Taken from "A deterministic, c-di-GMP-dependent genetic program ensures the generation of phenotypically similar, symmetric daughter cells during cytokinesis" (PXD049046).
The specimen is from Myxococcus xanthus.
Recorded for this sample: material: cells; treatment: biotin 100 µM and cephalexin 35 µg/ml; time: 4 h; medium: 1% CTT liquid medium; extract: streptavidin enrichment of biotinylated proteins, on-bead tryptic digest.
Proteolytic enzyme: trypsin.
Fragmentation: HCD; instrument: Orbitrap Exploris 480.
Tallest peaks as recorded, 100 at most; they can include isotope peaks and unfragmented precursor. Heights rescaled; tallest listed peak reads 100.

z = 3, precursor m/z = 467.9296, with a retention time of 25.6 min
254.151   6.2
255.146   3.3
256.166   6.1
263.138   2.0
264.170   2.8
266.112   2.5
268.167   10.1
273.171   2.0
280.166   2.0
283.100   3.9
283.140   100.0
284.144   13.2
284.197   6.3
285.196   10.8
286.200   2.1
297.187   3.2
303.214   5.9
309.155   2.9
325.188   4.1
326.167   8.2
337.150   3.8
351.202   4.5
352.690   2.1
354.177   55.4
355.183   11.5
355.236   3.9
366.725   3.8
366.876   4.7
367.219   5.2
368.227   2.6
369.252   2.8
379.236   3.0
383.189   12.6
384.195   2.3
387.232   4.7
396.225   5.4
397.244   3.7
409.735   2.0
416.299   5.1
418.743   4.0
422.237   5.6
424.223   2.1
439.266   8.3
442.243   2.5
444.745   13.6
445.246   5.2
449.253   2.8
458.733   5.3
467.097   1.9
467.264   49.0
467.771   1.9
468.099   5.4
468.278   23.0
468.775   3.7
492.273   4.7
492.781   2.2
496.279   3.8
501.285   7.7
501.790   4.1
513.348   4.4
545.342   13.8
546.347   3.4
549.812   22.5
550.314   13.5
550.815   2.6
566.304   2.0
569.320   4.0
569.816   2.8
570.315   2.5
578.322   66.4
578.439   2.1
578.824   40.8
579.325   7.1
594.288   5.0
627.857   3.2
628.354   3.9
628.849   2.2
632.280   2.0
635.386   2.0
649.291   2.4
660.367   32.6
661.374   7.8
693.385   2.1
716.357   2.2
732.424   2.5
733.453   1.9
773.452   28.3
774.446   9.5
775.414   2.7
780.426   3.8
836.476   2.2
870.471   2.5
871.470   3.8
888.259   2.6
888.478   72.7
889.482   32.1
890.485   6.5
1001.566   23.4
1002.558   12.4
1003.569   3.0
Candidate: FVGPIDLDEIKR
Match confidence: 0.99
Runners-up: -
Mods: none; Formula: C64H104N16O19; Theoretical neutral mass: 1400.7664 Da; Precursor mass error: +0.4 ppm; Backbone bonds with an ion: 10 of 11; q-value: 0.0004; Neutral mass: 1400.767 Da
Fragment annotation:
888.478	y7
578.322	y10++
578.824	y10++ 13C
660.367	y5
889.482	y7 13C
773.452	y6
1001.566	y8
549.812	y9++
545.342	y4
444.745	y7++
550.314	y9++ 13C
268.167	int GPI
661.374	y5 13C
501.285	y8++
579.325	y10++ 13C2
890.485	y7 13C2
254.151	int VGP
303.214	y2
445.246	y7++ 13C
416.299	y3
387.232	y6++
366.876	y9+++
501.790	y8++ 13C
569.320	y10-H2O++
628.354	y11++ 13C
546.347	y4 13C
627.857	y11++
569.816	y10-H2O++ 13C
264.170	y4-H2O++
550.815	y9++ 13C2
870.471	y7-H2O
570.315	y10-H2O++ 13C2
273.171	y4++